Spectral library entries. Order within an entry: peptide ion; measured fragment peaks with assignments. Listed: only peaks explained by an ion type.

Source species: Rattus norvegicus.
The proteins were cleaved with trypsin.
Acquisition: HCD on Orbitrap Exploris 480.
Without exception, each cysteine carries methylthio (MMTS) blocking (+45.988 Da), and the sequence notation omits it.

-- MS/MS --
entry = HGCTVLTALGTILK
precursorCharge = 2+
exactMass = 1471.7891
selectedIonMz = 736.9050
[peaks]
110.071	100 immonium H,
129.102	18 y1-H2O,
147.113	26 y1,
195.088	68 b2,
260.197	29 y2,
344.083	16 b3,
406.184	10 b8-H2O^2,
415.190	10 b8^2,
526.192	10 b5-H2O,
531.349	15 y5,
541.758	14 b11-H2O^2,
544.198	17 b5,
550.760	9 b11^2,
598.300	10 b12-H2O^2,
644.434	10 y6,
657.283	18 b6,
715.478	10 y7,
727.897	33 precursor-H2O^2,
816.519	26 y8,
829.381	25 b8,
929.605	36 y9,
942.451	15 b9,
1028.677	11 y10,
1082.512	22 b11-H2O,
1100.518	15 b11,
1129.719	18 y11,
1195.589	13 b12-H2O,
1278.713	31 y12,
1335.734	46 y13
Estimated probability: 0.99

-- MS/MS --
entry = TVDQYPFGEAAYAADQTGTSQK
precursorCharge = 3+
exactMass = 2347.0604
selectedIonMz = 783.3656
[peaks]
136.076	100 immonium Y,
147.113	39 y1,
173.128	33 a2,
201.123	22 b2,
362.204	15 y3,
520.274	20 y5,
573.265	16 PFGEAA internal,
607.274	19 b5,
621.326	21 y6,
749.381	15 y7,
864.406	41 y8,
935.443	60 y9,
1006.481	52 y10,
1037.464	14 b9,
1169.542	31 y11,
1179.540	23 b11
Estimated probability: 0.99

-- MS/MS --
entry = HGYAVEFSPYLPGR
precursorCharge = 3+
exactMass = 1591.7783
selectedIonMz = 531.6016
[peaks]
110.071	14 immonium H,
120.081	100 immonium F,
136.076	18 immonium Y,
175.119	13 y1,
329.193	31 y3,
351.700	40 y6^2,
442.278	22 y4,
528.257	23 b5,
605.342	29 y5,
657.299	54 b6,
702.393	76 y6,
789.426	13 y7,
804.366	18 b7
Estimated probability: 0.99